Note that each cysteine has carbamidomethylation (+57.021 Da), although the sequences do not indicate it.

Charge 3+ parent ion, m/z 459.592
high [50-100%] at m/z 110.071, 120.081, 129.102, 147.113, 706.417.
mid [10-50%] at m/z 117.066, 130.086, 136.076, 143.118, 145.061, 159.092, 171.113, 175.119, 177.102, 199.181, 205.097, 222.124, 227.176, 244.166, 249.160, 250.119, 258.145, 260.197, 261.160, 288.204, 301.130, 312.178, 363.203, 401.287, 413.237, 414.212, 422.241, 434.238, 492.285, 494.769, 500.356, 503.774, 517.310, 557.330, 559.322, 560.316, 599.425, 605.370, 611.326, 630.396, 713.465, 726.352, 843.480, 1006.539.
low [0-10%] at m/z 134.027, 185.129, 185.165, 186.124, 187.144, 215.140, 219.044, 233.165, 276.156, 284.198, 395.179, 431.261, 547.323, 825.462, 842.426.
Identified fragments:
110.07,imm H
117.07,a2
129.10,y1-H2O
130.09,y1-NH3
136.08,imm Y
143.12,internal-GL-CO
145.06,b2
147.11,y1
171.11,internal-GL
187.14,internal-TL-CO
199.18,internal-LL-CO
215.14,internal-TL
227.18,internal-LL
258.15,b3
260.20,y2
284.20,internal-GLL
301.13,internal-YH
413.24,y7-H2O(2+)
414.21,internal-LYH
422.24,y7(2+)
434.24,b8-H2O(2+)
492.29,y4
494.77,y8-H2O(2+)
503.77,y8(2+)
560.32,y9(2+)
605.37,y5
706.42,y6
825.46,y7-H2O
843.48,y7
1006.54,y8
Top candidate: SGLLYHTLTMLK (99%)
Chemical formula: C63H105N15O17S
Matched intensity: 58%
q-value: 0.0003
Protein match: HD domain-containing protein (GQ588_01860, A0A857DM11)
Residues: 145-156
Observed mass: 1375.754 Da
Residues the ladder does not order: S1-G2, T9-M10

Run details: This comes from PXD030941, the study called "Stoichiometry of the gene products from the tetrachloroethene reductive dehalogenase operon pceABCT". Origin (species): Dehalobacter restrictus. The peptides come from proteins digested with trypsin. Fragment spectra were generated by HCD and measured on Orbitrap Exploris 480.